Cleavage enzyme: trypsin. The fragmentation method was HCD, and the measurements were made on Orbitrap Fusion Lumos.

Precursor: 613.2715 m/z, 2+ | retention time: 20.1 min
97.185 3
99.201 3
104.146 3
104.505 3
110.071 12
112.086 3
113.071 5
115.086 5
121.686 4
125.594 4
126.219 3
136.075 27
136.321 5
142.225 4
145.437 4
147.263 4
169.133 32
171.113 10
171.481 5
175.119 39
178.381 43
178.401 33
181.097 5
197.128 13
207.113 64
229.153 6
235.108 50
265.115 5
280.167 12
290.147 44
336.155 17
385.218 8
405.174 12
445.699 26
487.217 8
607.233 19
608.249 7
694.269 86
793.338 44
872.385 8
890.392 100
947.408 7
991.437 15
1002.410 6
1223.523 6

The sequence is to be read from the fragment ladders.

A precursor at m/z 613.2715 with charge 2+ means a neutral mass of 1224.528 Da.

y ions: C-terminus first, starting mass water plus a proton (19.018):
y1 175.119: +156.101 = R
y2 290.147: +115.028 = D
y3 405.174: +115.027 = D
y5 607.233: +202.059 = maybe A + M, or D + S; order not shown
y6 694.269: +87.036 = S
y7 793.338: +99.069 = V
y8 890.392: +97.054 = P
y9 991.437: +101.045 = T
Whole peptide (MH+) minus the last y ion: 234.10 = maybe A + Y, or F + S, or H + P; order not shown

b ions, from the N-terminus, starting at a proton (1.007):
b2 235.108: +234.101 = maybe A + Y, or F + S, or H + P; order not shown
b3 336.155: +101.047 = T

Result: [gap 234.101]TPVS[gap 202.059]DDR, incomplete where a mass is shown.

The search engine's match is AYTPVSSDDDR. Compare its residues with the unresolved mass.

234.101: AY, 234.100 by calculation
202.059: SD, 202.059 by calculation
Peptide mass: 1224.526 Da (calculated).

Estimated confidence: very high
Fragment matches: 112.086 immonium R-NH3; 136.075 immonium Y; 169.133 internal PV-CO; 175.119 y(1); 197.128 internal PV; 207.113 a(2); 235.108 b(2); 290.147 y(2); 336.155 b(3); 405.174 y(3); 445.699 y(8) 2+; 487.217 y(9)-H2O 2+; 607.233 y(5); 694.269 y(6); 793.338 y(7); 872.385 y(8)-H2O; 890.392 y(8); 991.437 y(9)